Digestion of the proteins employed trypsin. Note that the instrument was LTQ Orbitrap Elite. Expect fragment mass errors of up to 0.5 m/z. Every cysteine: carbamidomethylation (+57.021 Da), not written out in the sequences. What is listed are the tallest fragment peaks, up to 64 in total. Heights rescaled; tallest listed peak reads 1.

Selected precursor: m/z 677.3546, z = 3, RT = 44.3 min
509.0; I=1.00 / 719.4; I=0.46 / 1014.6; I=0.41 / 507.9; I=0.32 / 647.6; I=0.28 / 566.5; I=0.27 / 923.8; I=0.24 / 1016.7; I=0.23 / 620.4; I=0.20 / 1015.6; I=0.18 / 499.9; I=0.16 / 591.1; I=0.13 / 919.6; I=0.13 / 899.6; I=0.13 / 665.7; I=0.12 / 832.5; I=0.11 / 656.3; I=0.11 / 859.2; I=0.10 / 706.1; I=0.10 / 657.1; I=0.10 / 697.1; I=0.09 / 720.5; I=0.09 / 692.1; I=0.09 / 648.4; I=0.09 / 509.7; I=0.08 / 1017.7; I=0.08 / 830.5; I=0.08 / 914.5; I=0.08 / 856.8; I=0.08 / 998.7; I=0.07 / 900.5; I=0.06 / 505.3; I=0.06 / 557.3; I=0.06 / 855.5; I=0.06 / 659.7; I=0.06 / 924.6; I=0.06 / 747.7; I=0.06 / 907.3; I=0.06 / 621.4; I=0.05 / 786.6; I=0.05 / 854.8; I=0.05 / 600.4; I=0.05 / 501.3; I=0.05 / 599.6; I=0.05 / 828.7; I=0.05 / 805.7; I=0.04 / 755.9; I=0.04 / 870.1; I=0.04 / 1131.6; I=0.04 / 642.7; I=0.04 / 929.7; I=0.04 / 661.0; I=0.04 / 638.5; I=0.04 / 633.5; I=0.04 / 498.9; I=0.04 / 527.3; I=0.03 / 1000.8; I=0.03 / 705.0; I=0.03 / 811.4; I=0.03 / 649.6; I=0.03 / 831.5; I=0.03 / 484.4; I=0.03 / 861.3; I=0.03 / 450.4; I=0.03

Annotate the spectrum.
505.3 y4
507.9 b9²⁺
509.0 y9²⁺
566.5 y10²⁺
620.4 y5
621.4 y5 isotope
647.6 b12-H2O²⁺
656.3 b12²⁺
697.1 b13-H2O²⁺
706.1 b13²⁺
719.4 y6
720.5 y6 isotope
786.6 b7
832.5 y7
859.2 y15²⁺
899.6 b8
900.5 b8 isotope
919.6 y8
923.8 y16²⁺
1014.6 b9
1015.6 b9 isotope
1016.7 y9
1017.7 y9 isotope
1131.6 y10

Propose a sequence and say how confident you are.
ALENKETLDPSLVDWTAK (99%)

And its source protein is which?
Uncharacterized protein (Tb11.02.5780, Q384M7), residues 248 to 265.

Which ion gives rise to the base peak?
m/z 509.0 is due to y9²⁺, that is, the last 9 residues (PSLVDWTAK), charge 2+.

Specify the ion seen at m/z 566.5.
The identity of the m/z 566.5 peak is y10²⁺: the last 10 residues (DPSLVDWTAK), charge 2+.